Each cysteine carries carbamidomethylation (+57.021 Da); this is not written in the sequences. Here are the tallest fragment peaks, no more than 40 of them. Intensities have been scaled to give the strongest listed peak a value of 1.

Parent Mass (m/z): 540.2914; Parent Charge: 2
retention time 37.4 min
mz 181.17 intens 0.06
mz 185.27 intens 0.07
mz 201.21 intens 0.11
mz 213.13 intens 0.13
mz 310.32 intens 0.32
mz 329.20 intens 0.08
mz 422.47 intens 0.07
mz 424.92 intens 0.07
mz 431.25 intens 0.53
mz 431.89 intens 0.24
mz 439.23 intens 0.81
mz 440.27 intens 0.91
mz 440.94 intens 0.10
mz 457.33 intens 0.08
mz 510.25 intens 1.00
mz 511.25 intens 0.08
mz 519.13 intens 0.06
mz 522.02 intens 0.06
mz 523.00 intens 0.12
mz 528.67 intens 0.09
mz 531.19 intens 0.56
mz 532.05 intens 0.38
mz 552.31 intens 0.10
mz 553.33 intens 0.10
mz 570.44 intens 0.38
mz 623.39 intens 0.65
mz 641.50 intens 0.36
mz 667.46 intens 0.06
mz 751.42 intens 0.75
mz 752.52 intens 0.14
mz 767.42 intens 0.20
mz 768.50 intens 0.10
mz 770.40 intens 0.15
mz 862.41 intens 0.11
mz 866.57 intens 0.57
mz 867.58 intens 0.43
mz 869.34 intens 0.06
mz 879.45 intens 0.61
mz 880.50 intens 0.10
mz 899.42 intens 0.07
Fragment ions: y1 181.17, y2 310.32, y3 439.23, y4 510.25, y5 623.39, y6 751.42, y7 879.45, b2 201.21, b3 329.20, b4 457.33, b5 570.44, b6 641.50, b7 770.40, b8 899.42, y7-NH3 862.41, b5-H2O 552.31, b5-NH3 553.33, y7++ or b4-NH3 440.27, precursor-H2O++ 531.19, y4 iso1 511.25, y6 iso1 752.52, y7 iso1 880.50
Top hit: SLQQLAEER(+6.02)
Confidence: 0.99
Modifications: a heavy SILAC label on R9
Elemental formula: C38[13C]6H76N14O17
Theoretical neutral mass: 1078.5714 Da
Precursor mass error: -2.9 ppm
Organism: Mus musculus
Measured neutral mass: 1078.568 Da
Order not fixed by the main ion series: S1-L2

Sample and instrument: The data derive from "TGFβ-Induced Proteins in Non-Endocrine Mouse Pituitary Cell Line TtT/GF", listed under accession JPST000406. The sample material stems from Mus musculus. Enzyme used for proteolysis: trypsin. Tandem mass spectra were obtained on LTQ Orbitrap. Fragments were measured at unit resolution, so match them within 0.5 m/z.